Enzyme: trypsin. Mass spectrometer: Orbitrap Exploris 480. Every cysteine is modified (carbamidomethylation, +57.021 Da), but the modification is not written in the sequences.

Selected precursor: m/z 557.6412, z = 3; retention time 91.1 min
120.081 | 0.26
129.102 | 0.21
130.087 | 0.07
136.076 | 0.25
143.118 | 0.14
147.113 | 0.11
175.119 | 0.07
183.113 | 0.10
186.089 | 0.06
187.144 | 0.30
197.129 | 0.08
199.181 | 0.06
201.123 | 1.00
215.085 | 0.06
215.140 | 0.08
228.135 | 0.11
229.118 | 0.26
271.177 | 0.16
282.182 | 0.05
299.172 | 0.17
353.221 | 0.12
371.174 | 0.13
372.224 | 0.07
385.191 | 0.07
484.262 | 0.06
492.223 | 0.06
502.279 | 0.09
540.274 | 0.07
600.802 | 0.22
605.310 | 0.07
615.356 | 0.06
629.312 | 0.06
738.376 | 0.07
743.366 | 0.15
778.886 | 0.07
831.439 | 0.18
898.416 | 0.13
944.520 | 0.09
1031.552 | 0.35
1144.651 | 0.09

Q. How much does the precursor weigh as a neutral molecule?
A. Taking the proton mass 1.00728 off the m/z and then multiplying by 3 gives 1669.902 Da.

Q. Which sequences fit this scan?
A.
1) DLAGGLISLSELHAFK (99%)

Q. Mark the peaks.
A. 120.081 immonium F, 129.102 y1-18, 130.087 y1-17, 147.113 y1, 183.113 y3^2, 186.089 AGG internal, 201.123 a2, 228.135 GGL internal, 229.118 b2, 299.172 LAGG internal, 502.279 y4, 615.356 y5, 831.439 y7, 944.520 y8, 1031.552 y9

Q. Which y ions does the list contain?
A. y1, y3, y4, y5, y7, y8 and y9.